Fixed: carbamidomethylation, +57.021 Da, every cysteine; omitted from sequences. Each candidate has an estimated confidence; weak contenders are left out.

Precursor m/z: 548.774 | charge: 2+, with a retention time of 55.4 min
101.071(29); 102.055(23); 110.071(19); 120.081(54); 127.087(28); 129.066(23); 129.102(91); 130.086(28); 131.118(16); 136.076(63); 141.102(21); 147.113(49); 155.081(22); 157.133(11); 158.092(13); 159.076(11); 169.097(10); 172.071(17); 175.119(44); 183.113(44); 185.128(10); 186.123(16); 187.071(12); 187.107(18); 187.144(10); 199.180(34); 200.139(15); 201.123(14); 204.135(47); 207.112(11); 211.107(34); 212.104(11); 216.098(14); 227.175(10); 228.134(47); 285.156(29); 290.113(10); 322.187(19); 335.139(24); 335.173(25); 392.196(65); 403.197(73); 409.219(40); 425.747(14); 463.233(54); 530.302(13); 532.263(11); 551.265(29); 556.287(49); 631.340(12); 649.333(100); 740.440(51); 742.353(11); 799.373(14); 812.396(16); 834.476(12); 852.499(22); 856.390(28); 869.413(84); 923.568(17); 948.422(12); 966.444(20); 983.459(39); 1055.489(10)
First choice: INGYVSAGMGK 99%
Formula: C47H77N13O15S; Calculated monoisotopic mass: 1095.5383 Da; Intensity explained: 50%; Bond coverage: 9 of 10; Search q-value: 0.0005; Measured neutral mass: 1095.533 Da; Stretches of unproven order: V5-S6
Annotated peaks: 101.071 internal AG-CO, 129.066 internal AG, 129.102 y1-H2O, 130.086 y1-NH3, 136.076 immonium Y, 147.113 y1, 159.076 internal SA, 172.071 internal NG, 186.123 y2-H2O, 187.107 y2-NH3, 200.139 a2, 204.135 y2, 211.107 b2-NH3, 216.098 internal SAG, 228.134 b2, 285.156 b3, 335.173 y3, 392.196 y4, 463.233 y5, 649.333 y7, 812.396 y8, 869.413 y9, 983.459 y10

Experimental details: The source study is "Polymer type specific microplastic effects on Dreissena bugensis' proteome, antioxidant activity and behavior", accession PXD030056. Sampled organism(s): Dreissena rostriformis bugensis. Recorded for this sample: material: digestive gland. Proteins were cut into peptides with trypsin. Data acquired on Q Exactive HF-X.